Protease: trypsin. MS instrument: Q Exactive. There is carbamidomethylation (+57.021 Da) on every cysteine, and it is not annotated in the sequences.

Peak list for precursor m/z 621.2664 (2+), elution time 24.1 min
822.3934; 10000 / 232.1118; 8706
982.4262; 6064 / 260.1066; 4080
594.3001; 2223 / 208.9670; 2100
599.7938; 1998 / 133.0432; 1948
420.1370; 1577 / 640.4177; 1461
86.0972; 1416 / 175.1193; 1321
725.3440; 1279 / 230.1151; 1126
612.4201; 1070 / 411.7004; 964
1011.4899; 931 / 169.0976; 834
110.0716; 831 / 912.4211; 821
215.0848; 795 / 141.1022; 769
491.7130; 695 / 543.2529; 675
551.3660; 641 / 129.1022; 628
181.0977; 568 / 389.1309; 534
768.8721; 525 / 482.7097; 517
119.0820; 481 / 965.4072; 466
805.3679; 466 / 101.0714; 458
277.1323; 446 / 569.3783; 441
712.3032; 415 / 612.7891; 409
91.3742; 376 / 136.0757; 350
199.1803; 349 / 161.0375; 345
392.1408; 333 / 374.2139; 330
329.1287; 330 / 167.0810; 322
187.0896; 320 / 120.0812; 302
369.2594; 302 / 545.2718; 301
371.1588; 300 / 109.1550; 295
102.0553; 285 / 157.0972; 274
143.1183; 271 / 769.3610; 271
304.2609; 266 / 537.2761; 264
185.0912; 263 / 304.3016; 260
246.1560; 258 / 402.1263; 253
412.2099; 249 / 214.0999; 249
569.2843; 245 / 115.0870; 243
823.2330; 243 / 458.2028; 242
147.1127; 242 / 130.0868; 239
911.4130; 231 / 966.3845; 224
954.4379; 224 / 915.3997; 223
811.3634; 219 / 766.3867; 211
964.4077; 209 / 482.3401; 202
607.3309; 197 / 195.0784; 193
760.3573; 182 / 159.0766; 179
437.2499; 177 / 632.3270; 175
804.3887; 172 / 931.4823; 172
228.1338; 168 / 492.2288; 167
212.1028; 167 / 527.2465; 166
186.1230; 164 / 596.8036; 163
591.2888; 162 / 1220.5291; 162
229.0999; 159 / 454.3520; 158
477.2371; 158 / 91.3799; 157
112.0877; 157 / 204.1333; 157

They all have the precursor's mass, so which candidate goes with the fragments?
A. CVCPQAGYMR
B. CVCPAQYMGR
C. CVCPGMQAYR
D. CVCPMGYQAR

It is D, CVCPMGYQAR.

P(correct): 99%
Fragment assignments: 175.1193 = y1 | 246.1560 = y2 | 374.2139 = y3 | 537.2761 = y4 | 594.3001 = y5 | 725.3440 = y6 | 822.3934 = y7 | 411.7004 = y7^2 | 982.4262 = y8 | 491.7130 = y8^2 | 260.1066 = b2 | 420.1370 = b3 | 805.3679 = y7-NH3 | 402.1263 = b3-H2O | 133.0432 = a1 | 232.1118 = a2 | 392.1408 = a3 | 229.0999 = PM internal | 389.1309 = CPM internal | 101.0714 = imm Q | 112.0877 = imm R-NH3 | 136.0757 = imm Y